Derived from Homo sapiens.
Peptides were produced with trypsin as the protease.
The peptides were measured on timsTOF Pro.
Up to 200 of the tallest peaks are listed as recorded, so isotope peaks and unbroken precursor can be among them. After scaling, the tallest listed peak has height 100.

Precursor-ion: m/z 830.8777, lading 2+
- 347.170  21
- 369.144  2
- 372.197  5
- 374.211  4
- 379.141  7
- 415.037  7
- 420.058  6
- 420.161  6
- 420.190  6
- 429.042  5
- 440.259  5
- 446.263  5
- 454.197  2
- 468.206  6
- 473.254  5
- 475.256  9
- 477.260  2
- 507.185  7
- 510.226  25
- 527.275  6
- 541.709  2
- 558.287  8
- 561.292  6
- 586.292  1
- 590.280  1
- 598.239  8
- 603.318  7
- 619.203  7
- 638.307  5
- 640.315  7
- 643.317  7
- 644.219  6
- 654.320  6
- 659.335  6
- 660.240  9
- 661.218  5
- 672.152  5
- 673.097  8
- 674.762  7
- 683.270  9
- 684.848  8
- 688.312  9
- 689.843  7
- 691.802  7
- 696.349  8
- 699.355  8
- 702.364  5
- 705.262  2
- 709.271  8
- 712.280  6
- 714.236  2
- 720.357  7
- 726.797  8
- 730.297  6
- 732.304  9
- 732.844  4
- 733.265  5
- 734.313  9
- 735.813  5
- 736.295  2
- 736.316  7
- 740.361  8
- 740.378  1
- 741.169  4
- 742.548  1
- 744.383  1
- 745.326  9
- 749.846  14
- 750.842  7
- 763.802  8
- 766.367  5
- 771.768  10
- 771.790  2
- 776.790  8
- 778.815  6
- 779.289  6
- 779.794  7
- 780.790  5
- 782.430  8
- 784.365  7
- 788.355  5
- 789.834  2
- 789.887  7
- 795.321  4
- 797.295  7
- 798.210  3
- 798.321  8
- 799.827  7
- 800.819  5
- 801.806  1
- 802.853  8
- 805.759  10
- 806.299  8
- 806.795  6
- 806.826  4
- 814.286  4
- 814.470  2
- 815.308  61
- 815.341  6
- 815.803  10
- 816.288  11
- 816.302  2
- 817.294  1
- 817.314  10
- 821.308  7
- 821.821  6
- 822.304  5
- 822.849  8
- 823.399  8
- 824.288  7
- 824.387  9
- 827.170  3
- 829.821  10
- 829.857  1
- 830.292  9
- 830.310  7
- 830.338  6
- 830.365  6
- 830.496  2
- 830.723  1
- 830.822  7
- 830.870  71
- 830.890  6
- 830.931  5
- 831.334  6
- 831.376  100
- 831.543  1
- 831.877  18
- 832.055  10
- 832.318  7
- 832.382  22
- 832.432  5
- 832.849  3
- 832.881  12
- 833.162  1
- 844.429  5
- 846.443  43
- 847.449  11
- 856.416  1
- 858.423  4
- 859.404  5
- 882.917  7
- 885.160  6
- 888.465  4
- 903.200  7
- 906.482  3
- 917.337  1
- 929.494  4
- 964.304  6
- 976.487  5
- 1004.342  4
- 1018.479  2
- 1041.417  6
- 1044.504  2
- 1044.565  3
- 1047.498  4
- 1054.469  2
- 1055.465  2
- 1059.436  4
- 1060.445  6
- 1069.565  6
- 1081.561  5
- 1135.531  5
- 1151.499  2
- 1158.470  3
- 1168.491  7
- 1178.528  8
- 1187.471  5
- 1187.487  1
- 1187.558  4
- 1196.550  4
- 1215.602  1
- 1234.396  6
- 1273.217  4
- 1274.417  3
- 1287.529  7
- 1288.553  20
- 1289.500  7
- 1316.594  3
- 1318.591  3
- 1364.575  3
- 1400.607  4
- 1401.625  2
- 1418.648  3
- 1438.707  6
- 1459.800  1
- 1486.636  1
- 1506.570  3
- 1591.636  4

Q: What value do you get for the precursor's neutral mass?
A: 1659.741 Da, which is the difference m/z − 1.00728 multiplied by 2.

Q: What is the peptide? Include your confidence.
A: YPITQSRPGC[Trioxidation]YGDR
Match confidence: 85%
Other possibilities: none in contention

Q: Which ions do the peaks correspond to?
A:
347.170: y3
372.197: QSR internal
374.211: b3
475.256: b4
510.226: y4
586.292: b5-NH3
603.318: b5
661.218: y5
691.802: y12-H2O++
797.295: y7-H2O
815.308: y7
830.870: prec++
846.443: b7
847.449: b7 isotope
1041.417: y9-NH3
1151.499: b10
1168.491: y10-H2O
1287.529: y11
1400.607: y12
1486.636: b13

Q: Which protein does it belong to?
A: Neurocan core protein (NCAN, O14594), residues 218 to 231.

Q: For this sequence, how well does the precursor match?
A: theoretical_mz=830.8728; error=+5.9 ppm.

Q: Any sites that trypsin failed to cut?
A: None were missed.

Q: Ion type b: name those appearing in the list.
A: b3, b4, b5, b7, b10 and b13.